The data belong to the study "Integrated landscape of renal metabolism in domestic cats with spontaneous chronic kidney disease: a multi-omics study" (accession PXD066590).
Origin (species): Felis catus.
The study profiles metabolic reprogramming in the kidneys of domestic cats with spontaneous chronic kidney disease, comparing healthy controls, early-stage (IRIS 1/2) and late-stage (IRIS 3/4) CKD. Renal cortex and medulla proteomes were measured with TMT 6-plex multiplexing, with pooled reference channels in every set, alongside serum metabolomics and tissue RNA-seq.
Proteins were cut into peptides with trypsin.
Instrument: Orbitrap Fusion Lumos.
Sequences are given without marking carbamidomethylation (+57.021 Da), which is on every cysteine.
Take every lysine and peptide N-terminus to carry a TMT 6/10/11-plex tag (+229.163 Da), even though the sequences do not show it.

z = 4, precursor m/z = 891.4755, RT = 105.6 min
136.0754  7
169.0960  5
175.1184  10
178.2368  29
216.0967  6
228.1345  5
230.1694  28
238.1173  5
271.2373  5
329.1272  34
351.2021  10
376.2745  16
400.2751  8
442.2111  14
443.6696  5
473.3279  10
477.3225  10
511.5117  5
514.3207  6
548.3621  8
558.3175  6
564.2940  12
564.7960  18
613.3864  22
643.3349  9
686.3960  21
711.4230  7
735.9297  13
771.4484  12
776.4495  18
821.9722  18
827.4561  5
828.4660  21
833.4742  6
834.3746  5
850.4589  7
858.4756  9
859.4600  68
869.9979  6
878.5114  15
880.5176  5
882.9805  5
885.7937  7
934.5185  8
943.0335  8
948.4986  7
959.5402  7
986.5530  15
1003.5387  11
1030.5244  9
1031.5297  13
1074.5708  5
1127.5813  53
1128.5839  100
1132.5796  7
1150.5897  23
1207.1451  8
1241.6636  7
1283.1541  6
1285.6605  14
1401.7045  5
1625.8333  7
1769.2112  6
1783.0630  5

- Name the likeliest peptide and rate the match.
  AVNVYGTSEPSQESELTAVGEKPEEPK
Certainty: confident, 99%

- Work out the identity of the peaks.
  immonium Y 136.0754, int AVG 228.1345, intact tag 230.1694, y1 376.2745, b2 400.2751, y2 473.3279, b3 514.3207, b4 613.3864, y8 2+ 686.3960, y9 2+ 735.9297, y10 2+ 771.4484, b5 776.4495, y11 2+ 821.9722, y5 828.4660, b6 833.4742, y12-NH3 2+ 869.9979, y12 2+ 878.5114, b7 934.5185, y13 2+ 943.0335, y14 2+ 986.5530, b8-H2O 1003.5387, b9-H2O 1132.5796, b9 1150.5897, y18 2+ 1207.1451